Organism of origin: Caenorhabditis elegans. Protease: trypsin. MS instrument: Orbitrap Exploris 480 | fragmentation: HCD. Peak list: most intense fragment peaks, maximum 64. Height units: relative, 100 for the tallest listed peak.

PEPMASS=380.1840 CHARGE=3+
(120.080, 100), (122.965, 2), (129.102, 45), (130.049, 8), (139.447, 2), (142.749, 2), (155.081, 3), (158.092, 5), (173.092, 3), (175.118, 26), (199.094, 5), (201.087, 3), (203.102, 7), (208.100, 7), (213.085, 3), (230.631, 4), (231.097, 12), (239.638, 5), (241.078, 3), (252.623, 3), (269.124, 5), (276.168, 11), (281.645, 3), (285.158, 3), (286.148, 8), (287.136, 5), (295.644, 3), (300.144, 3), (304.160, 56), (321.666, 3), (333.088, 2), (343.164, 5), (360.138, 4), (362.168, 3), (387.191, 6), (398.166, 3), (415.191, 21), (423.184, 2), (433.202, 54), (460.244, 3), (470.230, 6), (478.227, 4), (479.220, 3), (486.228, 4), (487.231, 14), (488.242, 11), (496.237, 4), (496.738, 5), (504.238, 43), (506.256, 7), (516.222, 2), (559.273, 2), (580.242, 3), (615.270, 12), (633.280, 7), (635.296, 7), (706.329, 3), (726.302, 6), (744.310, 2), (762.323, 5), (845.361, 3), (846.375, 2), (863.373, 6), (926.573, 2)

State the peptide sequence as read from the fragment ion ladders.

The neutral mass calculated from the precursor m/z 380.1840 and charge 3+ is 1137.530 Da.

y ions in order from the C-terminus, measured from water plus a proton (19.018):
y1 175.118: +156.100 = R
y2 304.160: +129.042 = E
y3 433.202: +129.042 = E
y4 504.238: +71.036 = A
y5 633.280: +129.042 = E
y6 762.323: +129.043 = E
y7 863.373: +101.050 = T
Step from the final y ion to the whole peptide (MH+): 275.16 = a gap (could be F + K, in either order)

b ladder, starting at 1.007 for a proton, read from the N-terminus:
b2 276.168: +275.161 = a gap (could be F + K, in either order)
b4 506.256: +230.088 = a gap (could be E + T, in either order)
b5 635.296: +129.040 = E
b6 706.329: +71.033 = A
The whole peptide (MH+ - H2O) lies 414.20 above the last b ion, matching a stretch that the mass alone does not identify

The steps fix {275.161}TEEAEER, where a mass stands for residues that they leave open.

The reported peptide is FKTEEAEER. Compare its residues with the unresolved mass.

275.161 Da is FK, whose residues add up to 275.163.
Whole peptide: calculated 1137.530 Da, measured 1137.530.

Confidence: 0.99
Fragment matches:
Imm-F	120.080
y1-NH3	158.092
internal-EA-CO	173.092
y1	175.118
internal-EA	201.087
internal-TE-CO	203.102
y3-H2O(2+)	208.100
internal-TE-H2O	213.085
internal-TE	231.097
y4(2+)	252.623
b2	276.168
y2-H2O	286.148
y2-NH3	287.136
y2	304.160
internal-TEE	360.138
y3-H2O	415.191
y7-H2O(2+)	423.184
y3	433.202
y4-H2O	486.228
y8-H2O(2+)	487.231
b4-H2O	488.242
y8(2+)	496.237
y8(2+) isotope	496.738
y4	504.238
b4	506.256
y5-H2O	615.270
y5	633.280
b5	635.296
b6	706.329
y6-H2O	744.310
y6	762.323
y7-H2O	845.361
y7	863.373